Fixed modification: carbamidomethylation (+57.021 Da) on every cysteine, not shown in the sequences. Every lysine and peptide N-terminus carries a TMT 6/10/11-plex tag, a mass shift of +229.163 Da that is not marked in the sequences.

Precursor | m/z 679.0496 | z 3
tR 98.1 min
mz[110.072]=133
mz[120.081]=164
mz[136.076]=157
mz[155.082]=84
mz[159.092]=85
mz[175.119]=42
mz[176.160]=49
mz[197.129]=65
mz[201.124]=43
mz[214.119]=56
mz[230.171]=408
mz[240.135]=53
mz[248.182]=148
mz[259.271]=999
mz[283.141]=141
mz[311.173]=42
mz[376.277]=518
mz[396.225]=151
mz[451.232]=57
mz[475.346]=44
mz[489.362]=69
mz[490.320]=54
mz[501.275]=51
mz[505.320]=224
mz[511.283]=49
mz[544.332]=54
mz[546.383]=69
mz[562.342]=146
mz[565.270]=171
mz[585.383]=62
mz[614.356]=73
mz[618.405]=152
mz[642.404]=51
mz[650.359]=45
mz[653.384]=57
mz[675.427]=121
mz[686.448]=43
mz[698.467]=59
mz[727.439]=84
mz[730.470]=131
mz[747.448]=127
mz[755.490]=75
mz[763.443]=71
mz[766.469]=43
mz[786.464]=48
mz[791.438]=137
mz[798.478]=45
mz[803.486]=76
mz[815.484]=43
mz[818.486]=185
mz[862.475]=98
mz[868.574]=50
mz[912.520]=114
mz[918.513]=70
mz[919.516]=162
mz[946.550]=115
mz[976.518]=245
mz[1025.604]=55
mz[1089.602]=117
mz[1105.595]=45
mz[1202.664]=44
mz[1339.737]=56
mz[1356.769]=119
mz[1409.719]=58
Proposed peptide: GMM[+15.9949]LIANIQAELEK [likely, 70%]; GM[+15.9949]MLIANIQAELEK [long shot, 30%]
From protein: Surfactin synthase subunit 2 (srfAB, Q04747)
Location: 2043-2056
Taxon: Bacillus subtilis
Measured neutral mass: 2034.127 Da
Identified fragments under the best match:
ion	m/z
y1	376.277
y2	505.320
y3	618.405
y4	747.448
y5	818.486
y6	946.550
b3	565.270
b5	791.438
b6	862.475
b7	976.518
b8	1089.602
b3-CH4SO	501.275
b4-CH4SO	614.356
b5-CH4SO	727.439
b6-CH4SO	798.478
b7-CH4SO	912.520
b8-CH4SO	1025.604
a5	763.443
whole tag	230.171

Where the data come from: The sample analysed here came from Bacillus subtilis PY79. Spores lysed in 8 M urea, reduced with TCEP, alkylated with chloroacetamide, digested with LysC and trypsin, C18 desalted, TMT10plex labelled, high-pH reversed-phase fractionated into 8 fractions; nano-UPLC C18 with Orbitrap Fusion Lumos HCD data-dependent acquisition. Conditions of this sample: strain: PY79; material: mature spores; extract: high pH reversed-phase peptide fraction; fraction: 5. The proteins underwent trypsin digestion.